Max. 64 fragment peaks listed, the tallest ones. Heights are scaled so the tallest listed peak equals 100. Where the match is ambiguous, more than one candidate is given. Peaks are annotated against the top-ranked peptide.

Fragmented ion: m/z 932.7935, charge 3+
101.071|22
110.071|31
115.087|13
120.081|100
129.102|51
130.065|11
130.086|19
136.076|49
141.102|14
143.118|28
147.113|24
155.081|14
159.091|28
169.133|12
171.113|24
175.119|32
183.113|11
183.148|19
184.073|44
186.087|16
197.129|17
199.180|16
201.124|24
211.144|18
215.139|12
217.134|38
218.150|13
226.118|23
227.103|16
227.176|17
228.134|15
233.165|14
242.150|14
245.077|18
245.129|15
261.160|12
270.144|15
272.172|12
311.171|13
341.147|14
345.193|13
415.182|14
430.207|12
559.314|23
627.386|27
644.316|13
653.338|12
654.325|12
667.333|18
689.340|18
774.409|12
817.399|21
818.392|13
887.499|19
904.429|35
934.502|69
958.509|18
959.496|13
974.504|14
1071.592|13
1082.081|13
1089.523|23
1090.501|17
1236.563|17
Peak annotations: no ion series assigned
Possible identities: no confident match
Neutral mass: 2795.359 Da

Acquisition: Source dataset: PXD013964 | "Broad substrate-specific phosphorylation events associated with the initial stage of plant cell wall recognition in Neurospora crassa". The sample material stems from Neurospora crassa. Sample details: strain: FGSC 2489; genotype: wild type; medium: Vogel's salts, pre-grown on 2% sucrose; treatment: glucomannodextrins; dose: 2 mM; time: 2 minute. enzyme=trypsin. Measurements were performed with Q Exactive as the instrument.